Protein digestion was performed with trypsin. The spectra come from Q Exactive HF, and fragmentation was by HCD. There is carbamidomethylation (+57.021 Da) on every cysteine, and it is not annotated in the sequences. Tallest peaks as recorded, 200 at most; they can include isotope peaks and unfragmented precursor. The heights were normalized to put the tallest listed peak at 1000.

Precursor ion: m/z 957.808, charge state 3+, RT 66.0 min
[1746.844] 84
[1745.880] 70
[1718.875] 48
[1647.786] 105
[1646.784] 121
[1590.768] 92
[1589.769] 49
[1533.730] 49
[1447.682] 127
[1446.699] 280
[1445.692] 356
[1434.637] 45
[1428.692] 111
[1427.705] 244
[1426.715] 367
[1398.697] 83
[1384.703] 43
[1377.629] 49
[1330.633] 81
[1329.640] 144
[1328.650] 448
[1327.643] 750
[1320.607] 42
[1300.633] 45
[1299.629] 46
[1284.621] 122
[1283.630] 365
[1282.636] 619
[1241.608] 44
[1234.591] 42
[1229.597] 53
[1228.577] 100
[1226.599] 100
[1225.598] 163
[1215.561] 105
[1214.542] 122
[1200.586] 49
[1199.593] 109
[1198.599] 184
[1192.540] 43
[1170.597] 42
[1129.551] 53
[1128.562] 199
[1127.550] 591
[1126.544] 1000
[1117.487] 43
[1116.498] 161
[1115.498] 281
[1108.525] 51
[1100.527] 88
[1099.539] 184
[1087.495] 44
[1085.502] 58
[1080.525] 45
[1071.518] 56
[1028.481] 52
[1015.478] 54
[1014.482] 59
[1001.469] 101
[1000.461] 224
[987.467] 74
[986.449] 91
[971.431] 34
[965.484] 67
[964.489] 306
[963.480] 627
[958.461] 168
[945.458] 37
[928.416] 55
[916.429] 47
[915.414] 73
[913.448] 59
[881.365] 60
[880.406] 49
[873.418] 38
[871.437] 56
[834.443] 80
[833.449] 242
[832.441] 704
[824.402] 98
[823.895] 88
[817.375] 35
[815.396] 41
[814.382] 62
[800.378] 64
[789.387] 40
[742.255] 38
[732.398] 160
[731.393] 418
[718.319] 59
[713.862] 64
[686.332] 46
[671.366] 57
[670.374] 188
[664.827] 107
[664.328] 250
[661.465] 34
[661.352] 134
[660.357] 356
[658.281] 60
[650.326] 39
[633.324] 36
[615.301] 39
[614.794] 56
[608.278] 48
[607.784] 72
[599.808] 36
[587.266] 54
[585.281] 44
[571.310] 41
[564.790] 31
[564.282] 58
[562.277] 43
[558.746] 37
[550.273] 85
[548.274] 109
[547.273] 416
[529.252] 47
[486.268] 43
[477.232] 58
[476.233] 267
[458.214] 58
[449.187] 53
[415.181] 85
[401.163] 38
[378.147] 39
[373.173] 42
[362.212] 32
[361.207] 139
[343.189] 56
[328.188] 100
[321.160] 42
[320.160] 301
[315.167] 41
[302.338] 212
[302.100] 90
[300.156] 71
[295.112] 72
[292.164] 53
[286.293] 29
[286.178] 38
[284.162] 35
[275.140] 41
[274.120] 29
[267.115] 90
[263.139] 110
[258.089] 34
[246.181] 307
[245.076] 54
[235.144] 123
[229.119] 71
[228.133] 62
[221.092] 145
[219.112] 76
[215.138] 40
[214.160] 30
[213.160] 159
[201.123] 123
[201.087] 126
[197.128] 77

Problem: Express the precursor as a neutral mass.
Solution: M = (m/z − 1.00728) × 3 = 2870.402 Da.

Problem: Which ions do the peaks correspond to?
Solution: 246.181 y2 +VK, 361.207 y3 +D, 476.233 y4 +D, 547.273 y5 +A, 660.357 y6 +L, 731.393 y7 +A, 832.441 y8 +T, 963.480 y9 +M, 1126.544 y10 +Y, 1225.598 y11 +V, 1282.636 y12 +G, 1445.692 y13 +Y, 213.160 b2 +VI, 328.188 b3 +D, 670.374 b5 +WR, 1014.482 b8 +PCS, 564.282 b9 2+ +L, 1198.599 b10 +A, 599.808 b10 2+, 1327.643 b11 +E, 664.328 b11 2+, 1426.715 b12 +V, 713.862 b12 2+, 1589.769 b13 +Y, 1646.784 b14 +G, 823.895 b14 2+, 1745.880 b15 +V, 529.252 y5-H2O, 945.458 y9-H2O, 1108.525 y10-H2O, 815.396 b14-NH3 2+, 201.087 int. AE, 201.123 int. SL, 221.092 int. YG, 229.119 int. ID, 235.144 int. VY-CO, 258.089 int. PC, 263.139 int. VY, 267.115 int. YM-CO, 286.178 int. TAL, 295.112 int. YM, 300.156 int. AEV, 302.100 int. ADD, 320.160 int. VYG, 343.189 int. WR, 415.181 int. LADD, 458.214 int. DWR, 658.281 int. PCSLAE, 321.160 int. VYG 13C, 362.212 y3 13C, 548.274 y5 13C, 664.827 b11 2+ 13C, 732.398 y7 13C, 824.402 b14 2+ 13C, 833.449 y8 13C, 964.489 y9 13C, 965.484 y9 13C2, 1015.478 b8 13C, 1127.550 y10 13C, 1128.562 y10 13C2, 1199.593 b10 13C, 1200.586 b10 13C2, 1226.599 y11 13C, 1283.630 y12 13C, 1328.650 b11 13C, 1446.699 y13 13C, 1590.768 b13 13C, 1647.786 b14 13C

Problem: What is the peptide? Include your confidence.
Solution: VIDWRPCSLAEVYGVYMTALADDVK
Probability correct: 99%

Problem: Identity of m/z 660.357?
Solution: For m/z 660.357, the assignment is y6: the last 6 residues (LADDVK), charge 1+.

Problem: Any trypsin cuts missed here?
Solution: No.